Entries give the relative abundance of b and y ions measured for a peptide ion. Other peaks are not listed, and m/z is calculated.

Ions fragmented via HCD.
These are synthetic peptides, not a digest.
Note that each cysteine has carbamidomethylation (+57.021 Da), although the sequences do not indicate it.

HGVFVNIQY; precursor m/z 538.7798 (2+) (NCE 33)
(182.08, 0.401) "y1";(195.09, 0.080) "b2";(294.16, 0.142) "b3";(310.14, 0.063) "y2";(441.22, 0.381) "b4";(540.29, 0.295) "b5";(654.34, 1.000) "b6";(767.42, 0.259) "b7";
(895.48, 0.069) "b8"

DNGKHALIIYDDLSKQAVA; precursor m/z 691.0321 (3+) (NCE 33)
(189.12, 0.239) "y2";(230.08, 0.136) "b2";(287.10, 0.044) "b3";(312.15, 0.091) "b6^2";(368.69, 0.559) "b7^2";(416.23, 0.101) "y8^2";(425.23, 0.630) "b8^2";(481.77, 0.296) "b9^2";
(516.31, 0.122) "y5";(563.31, 0.108) "b10^2";(603.35, 0.291) "y6";(620.82, 0.120) "b11^2";(623.29, 0.316) "b6";(678.33, 0.303) "b12^2";(716.43, 0.097) "y7";(734.88, 0.097) "b13^2";
(736.37, 0.817) "b7";(778.39, 0.071) "b14^2";(831.46, 0.252) "y8";(842.44, 0.130) "b15^2";(849.46, 1.000) "b8";(906.47, 0.142) "b16^2";(941.99, 0.356) "b17^2";(946.48, 0.183) "y9";
(962.54, 0.367) "b9";(1109.55, 0.233) "y10";(1222.63, 0.072) "y11";(1240.63, 0.073) "b11";(1355.66, 0.077) "b12";(1468.74, 0.061) "b13"

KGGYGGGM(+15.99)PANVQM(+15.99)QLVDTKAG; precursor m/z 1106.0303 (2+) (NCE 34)
(186.12, 0.056) "b2";(275.17, 0.270) "y3";(376.22, 0.237) "y4";(406.21, 0.088) "b4";(463.23, 0.050) "b5";(491.25, 0.161) "y5";(520.25, 0.039) "b6";(553.26, 0.053) "b12^2";
(577.27, 0.060) "b7";(590.31, 0.103) "y6";(690.81, 0.050) "b14^2";(724.31, 0.228) "b8";(831.46, 0.069) "y8";(892.40, 0.053) "b10";(1006.44, 0.055) "b11";(1105.51, 0.059) "b12";
(1106.55, 1.000) "y10";(1233.57, 0.072) "b13"

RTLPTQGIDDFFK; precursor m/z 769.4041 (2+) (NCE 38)
(147.11, 0.368) "y1";(258.16, 0.040) "b2";(294.18, 0.320) "y2";(349.20, 0.006) "b6^2";(371.24, 0.198) "b3";(377.71, 0.056) "b7^2";(441.25, 0.102) "y3";(556.28, 0.061) "y4";
(569.34, 0.073) "b5";(671.30, 0.030) "y5";(697.40, 0.137) "b6";(754.42, 0.223) "b7";(841.41, 0.022) "y7";(867.50, 0.053) "b8";(982.53, 0.243) "b9";(1097.56, 1.000) "b10";
(1167.57, 0.023) "y10";(1244.63, 0.131) "b11";(1391.70, 0.034) "b12"

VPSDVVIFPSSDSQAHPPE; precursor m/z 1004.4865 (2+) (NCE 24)
(148.06, 0.004) "y1";(197.13, 0.040) "b2";(245.11, 0.034) "y2";(284.16, 0.025) "b3";(342.17, 0.504) "y3";(399.19, 0.334) "b4";(479.22, 0.052) "y4";(498.26, 0.658) "b5";
(550.26, 0.018) "y5";(576.25, 0.023) "y11^2";(597.32, 0.615) "b6";(649.79, 0.029) "y12^2";(678.32, 0.011) "y6";(710.41, 0.633) "b7";(755.86, 0.006) "y14^2";(765.35, 0.065) "y7";
(833.91, 0.087) "b16^2";(857.48, 0.472) "b8";(880.38, 0.021) "y8";(882.43, 0.024) "b17^2";(906.43, 0.005) "y17^2";(930.96, 0.008) "b18^2";(954.53, 0.020) "b9";(954.95, 0.090) "y18^2";
(967.41, 0.025) "y9";(1041.56, 0.010) "b10";(1054.44, 0.053) "y10";(1128.59, 0.005) "b11";(1151.50, 1.000) "y11";(1243.62, 0.011) "b12";(1298.56, 0.623) "y12";(1411.65, 0.297) "y13";
(1510.72, 0.167) "y14";(1529.75, 0.012) "b15";(1609.79, 0.022) "y15";(1666.81, 0.096) "b16";(1724.81, 0.007) "y16";(1811.84, 0.019) "y17"

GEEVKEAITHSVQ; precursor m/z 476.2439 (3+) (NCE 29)
(147.08, 0.824) "y1";(187.07, 1.000) "b2";(246.14, 0.076) "y2";(286.15, 0.282) "y5^2";(316.11, 0.227) "b3";(333.18, 0.033) "y3";(342.69, 0.039) "y6^2";(372.18, 0.022) "b7^2";
(415.18, 0.242) "b4";(470.24, 0.136) "y4";(506.77, 0.189) "y9^2";(543.28, 0.061) "b5";(547.78, 0.300) "b10^2";(556.31, 0.348) "y10^2";(571.28, 0.365) "y5";(591.29, 0.531) "b11^2";
(620.83, 0.306) "y11^2";(640.83, 0.173) "b12^2";(672.32, 0.076) "b6";(684.37, 0.231) "y6";(743.36, 0.254) "b7";(755.40, 0.108) "y7";(856.44, 0.037) "b8";(884.45, 0.083) "y8";
(957.49, 0.070) "b9";(1012.54, 0.029) "y9"

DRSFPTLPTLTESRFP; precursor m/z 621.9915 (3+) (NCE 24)
(116.07, 0.144) "y1";(263.14, 0.067) "y2";(368.68, 0.072) "y6^2";(409.21, 0.082) "b7^2";(419.24, 0.059) "y3";(425.23, 0.033) "y7^2";(457.74, 0.063) "b8^2";(506.27, 0.192) "y4";
(508.26, 0.076) "b9^2";(524.28, 1.000) "y9^2";(564.81, 0.069) "b10^2";(580.82, 0.052) "y10^2";(615.33, 0.117) "b11^2";(635.31, 0.227) "y5";(704.34, 0.170) "b6";(736.36, 0.479) "y6";
(801.42, 0.164) "b14^2";(817.42, 0.954) "b7";(849.45, 0.169) "y7";(874.95, 0.227) "b15^2";(874.97, 0.227) "y15^2";(950.49, 0.114) "y8";(1015.52, 0.100) "b9";(1047.55, 0.190) "y9";
(1128.60, 0.049) "b10"

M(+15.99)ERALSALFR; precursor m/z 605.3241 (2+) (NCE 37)
(175.12, 1.000) "y1";(277.09, 0.046) "b2";(309.16, 0.019) "b5^2";(322.19, 0.136) "y2";(352.67, 0.015) "b6^2";(433.19, 0.037) "b3";(435.27, 0.091) "y3";(467.29, 0.683) "y8^2";
(504.22, 0.014) "b4";(506.31, 0.181) "y4";(531.81, 0.441) "y9^2";(593.34, 0.658) "y5";(617.31, 0.013) "b5";(704.34, 0.041) "b6";(706.42, 0.461) "y6";(775.38, 0.205) "b7";
(777.46, 0.746) "y7";(888.46, 0.189) "b8";(1035.53, 0.038) "b9";(1062.61, 0.009) "y9"

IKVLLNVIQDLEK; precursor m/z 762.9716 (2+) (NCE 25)
(147.11, 0.340) "y1";(242.19, 0.428) "b2";(276.16, 0.288) "y2";(341.25, 0.367) "b3";(454.34, 0.277) "b4";(504.27, 0.157) "y4";(567.42, 0.274) "b5";(706.43, 0.285) "y12^2";
(745.41, 0.322) "y6";(958.52, 0.630) "y8";(1071.60, 0.608) "y9";(1184.69, 0.523) "y10";(1249.79, 0.196) "b11";(1283.76, 1.000) "y11"